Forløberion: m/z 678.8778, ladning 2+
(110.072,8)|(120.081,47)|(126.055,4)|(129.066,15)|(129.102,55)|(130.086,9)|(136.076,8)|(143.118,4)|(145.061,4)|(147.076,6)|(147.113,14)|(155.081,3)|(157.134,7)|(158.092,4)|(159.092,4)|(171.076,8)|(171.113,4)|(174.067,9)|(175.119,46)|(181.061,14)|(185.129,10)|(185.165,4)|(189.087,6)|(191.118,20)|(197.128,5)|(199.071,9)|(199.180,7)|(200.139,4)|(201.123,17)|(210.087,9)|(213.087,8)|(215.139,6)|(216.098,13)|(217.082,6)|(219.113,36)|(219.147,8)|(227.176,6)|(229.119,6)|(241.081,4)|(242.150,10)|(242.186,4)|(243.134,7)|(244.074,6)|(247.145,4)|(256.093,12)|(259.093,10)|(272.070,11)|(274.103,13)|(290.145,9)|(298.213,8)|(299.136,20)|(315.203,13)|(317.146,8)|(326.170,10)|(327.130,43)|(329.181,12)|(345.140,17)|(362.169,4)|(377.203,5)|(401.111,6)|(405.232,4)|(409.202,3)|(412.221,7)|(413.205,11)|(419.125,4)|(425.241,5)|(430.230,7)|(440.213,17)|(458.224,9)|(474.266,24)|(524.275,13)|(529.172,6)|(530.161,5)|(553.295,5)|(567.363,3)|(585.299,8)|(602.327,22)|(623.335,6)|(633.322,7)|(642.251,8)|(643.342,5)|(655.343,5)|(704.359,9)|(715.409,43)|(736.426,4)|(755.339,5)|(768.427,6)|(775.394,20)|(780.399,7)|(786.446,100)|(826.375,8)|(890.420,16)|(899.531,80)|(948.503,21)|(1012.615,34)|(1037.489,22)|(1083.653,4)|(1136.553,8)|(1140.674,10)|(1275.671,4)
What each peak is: 175.119 y1 +R, 474.266 y4 +GLE, 602.327 y5 +Q, 715.409 y6 +L, 786.446 y7 +A, 899.531 y8 +L, 1012.615 y9 +L, 1083.653 y10 +A, 1140.674 y11 +G, 217.082 b2 +ES, 274.103 b3 +G, 345.140 b4 +A, 458.224 b5 +L, 158.092 y1-NH3, 585.299 y5-NH3, 199.071 b2-H2O, 256.093 b3-H2O, 327.130 b4-H2O, 440.213 b5-H2O, 553.295 b6-H2O, 189.087 a2, 317.146 a4, 430.230 a5, 129.066 int. GA, 143.118 int. GL-CO, 145.061 int. SG, 157.134 int. AL-CO, 171.113 int. GL, 185.129 int. AL, 199.180 int. LL-CO, 215.139 int. LE-CO, 216.098 int. SGA, 227.176 int. LL, 242.150 int. LQ, 243.134 int. LE, 298.213 int. ALL, 329.181 int. SGAL
Leading candidate: ESGALLALQGLER, probability 99%
PTMs: none | Molecular formula: C58H101N17O20 | Observed mass: 1355.741 Da

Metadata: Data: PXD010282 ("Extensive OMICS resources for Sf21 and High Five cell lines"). The study's record names Spodoptera frugiperda and Trichoplusia ni. Sample conditions: strain: Sf21; material: cells; extract: tryptic peptides, high pH reversed-phase prefractionated; method: MaxQuant Andromeda peak list, HCD FTMS. Digestion enzyme: trypsin. Note that fragments of known charge are reported as if singly charged.